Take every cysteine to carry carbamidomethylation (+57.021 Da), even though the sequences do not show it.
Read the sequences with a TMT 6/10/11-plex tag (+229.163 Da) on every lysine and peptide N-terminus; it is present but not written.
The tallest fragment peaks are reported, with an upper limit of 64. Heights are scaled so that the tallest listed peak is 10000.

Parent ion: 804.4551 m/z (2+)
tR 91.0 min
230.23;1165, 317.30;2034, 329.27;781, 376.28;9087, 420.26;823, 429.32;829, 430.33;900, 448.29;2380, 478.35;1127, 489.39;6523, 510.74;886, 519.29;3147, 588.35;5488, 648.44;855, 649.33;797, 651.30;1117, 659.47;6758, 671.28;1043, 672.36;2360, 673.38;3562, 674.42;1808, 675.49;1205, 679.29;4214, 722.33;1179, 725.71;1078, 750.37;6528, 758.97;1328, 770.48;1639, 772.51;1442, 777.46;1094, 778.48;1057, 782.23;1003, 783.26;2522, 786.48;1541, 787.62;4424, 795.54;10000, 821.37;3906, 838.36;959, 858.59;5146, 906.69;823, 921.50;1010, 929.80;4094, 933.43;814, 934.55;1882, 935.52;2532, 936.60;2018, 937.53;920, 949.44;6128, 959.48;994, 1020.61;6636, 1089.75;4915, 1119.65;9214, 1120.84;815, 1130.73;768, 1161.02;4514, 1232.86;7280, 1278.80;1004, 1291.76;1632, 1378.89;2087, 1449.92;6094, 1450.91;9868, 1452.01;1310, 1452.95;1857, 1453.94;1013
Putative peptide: SMACAAQAVIK, very high, 99%
Elemental formula: C63[13C]8H124N16[15N]2O19S2
Calculated mass: 1606.8941 Da
Error: +1.0 ppm
Explained intensity: 59%
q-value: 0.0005
From protein: Uncharacterized protein (PAPYR_804, A0ABQ8UXD9)
Residues: 288-298
Taxon: Paratrimastix pyriformis
Termini: one end was not made by the enzyme
Ion assignments:
b1	317.30
y1	376.28
a2	420.26
b2	448.29
y2	489.39
b3	519.29
y3	588.35
a4	651.30
y4	659.47
b4	679.29
b5	750.37
y5-NH3	770.48
y5	787.62
prec-H2O(2+)	795.54
b6	821.37
y6	858.59
a7	921.50
y7	929.80
b7	949.44
b8	1020.61
y8	1089.75
b9	1119.65
b9 13C	1120.84
y10	1291.76

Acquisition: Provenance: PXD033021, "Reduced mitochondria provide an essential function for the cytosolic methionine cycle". The origin of the sample is Paratrimastix pyriformis. Sample conditions: material: cells; tmt channels: differential centrifugation subcellular fractions (LOPIT). The proteins had been digested by trypsin. The mass spectrometer used was Orbitrap Fusion, with CID as the fragmentation method. Expect fragment mass errors of up to 0.5 m/z.